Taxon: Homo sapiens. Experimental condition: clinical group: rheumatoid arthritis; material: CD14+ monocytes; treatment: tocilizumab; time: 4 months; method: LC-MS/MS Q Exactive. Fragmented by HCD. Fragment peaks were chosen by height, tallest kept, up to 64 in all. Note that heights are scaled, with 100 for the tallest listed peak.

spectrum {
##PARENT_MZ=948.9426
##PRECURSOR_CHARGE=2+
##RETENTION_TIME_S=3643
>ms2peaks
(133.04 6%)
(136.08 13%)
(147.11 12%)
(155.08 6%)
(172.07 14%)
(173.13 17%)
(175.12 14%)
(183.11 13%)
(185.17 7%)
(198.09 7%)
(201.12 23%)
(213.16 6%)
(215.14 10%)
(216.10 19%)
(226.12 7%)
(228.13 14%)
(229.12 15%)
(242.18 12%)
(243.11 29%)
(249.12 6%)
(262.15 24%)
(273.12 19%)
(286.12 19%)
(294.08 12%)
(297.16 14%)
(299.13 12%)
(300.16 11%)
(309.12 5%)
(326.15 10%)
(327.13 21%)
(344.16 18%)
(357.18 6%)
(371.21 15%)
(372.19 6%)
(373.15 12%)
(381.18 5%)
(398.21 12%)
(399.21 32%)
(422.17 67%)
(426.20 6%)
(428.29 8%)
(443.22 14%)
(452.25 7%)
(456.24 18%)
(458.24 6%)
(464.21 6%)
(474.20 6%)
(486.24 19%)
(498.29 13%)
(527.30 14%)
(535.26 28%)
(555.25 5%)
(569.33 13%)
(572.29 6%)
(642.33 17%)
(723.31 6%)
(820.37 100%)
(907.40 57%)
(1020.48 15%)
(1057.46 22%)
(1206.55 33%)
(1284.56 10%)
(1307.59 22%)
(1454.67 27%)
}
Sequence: VTNGAFTGEISPGMIKDC[Carbamidomethyl]
Confidence: firm, 99%
Bonds covered: 12 of 17 | Protein: Triosephosphate isomerase (TPI1, P60174) | Taxon: Homo sapiens
Labelled peaks: 294.08: y2 | 422.17: y3 | 535.26: y4 | 723.31: y6 | 820.37: y7 | 907.40: y8 | 1020.48: y9 | 1206.55: y11 | 1307.59: y12 | 1454.67: y13 | 201.12: b2 | 372.19: b4 | 443.22: b5 | 183.11: b2-H2O | 297.16: b3-H2O | 426.20: b5-NH3 | 572.29: b6-H2O | 173.13: a2 | 155.08: internal PG | 172.07: internal NG | 198.09: internal TN-H2O | 216.10: internal TN | 242.18: internal IK | 243.11: internal NGA | 249.12: internal FT | 273.12: internal TNG | 286.12: internal PGM | 300.16: internal GEI | 344.16: internal TNGA | 373.15: internal SPGM | 527.30: internal PGMIK | 642.33: internal PGMIKD | 133.04: imm. C(cam)